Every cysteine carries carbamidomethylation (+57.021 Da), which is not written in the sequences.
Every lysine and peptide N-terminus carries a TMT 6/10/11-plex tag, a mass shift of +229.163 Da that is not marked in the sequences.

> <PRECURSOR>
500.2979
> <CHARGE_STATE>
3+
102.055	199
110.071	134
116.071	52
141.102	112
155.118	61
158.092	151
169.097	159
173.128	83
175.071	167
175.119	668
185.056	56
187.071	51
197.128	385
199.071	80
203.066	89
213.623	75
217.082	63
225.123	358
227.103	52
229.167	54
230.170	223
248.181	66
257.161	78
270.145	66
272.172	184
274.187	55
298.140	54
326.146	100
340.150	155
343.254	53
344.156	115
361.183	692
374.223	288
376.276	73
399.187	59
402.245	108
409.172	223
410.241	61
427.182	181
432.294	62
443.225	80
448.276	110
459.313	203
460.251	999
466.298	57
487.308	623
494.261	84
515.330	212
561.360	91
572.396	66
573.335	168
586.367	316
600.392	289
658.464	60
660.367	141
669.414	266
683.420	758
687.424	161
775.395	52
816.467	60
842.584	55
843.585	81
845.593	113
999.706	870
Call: GSLLSEPAIQVR
Estimated probability: 99%
Alternatives: -
Modifications: only the fixed ones; Elemental formula: C63[13C]4H116N17[15N]O20; Calculated mass: 1497.8718 Da; Mass error: +0.1 ppm; Matched intensity: 41%; Bond coverage: 10 of 11; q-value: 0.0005; Taxon: Homo sapiens
Assignments: [(102.055, "Imm-E"), (158.092, "y1-NH3"), (175.119, "y1"), (230.170, "tag ion"), (257.161, "y2-NH3"), (274.187, "y2"), (298.140, "int EPA"), (374.223, "b2"), (402.245, "y3"), (410.241, "int PAIQ"), (459.313, "a3"), (487.308, "b3"), (515.330, "y4"), (572.396, "a4"), (586.367, "y5"), (600.392, "b4"), (669.414, "b5-H2O"), (683.420, "y6"), (687.424, "b5"), (816.467, "b6")]

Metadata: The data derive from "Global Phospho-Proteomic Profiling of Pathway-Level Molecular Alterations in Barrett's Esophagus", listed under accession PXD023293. Sample organism: Homo sapiens. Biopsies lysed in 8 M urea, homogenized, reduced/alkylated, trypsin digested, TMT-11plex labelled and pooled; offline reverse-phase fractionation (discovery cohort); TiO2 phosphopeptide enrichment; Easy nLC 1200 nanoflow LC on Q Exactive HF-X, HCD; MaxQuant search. Recorded for this sample: material: esophageal biopsy; multiplexed: Barrett's esophagus, paired adjacent normal and non-Barrett's control biopsies. Digestion: trypsin. Note that the instrument was Q Exactive HF-X. Note that fragments of known charge are reported as if singly charged.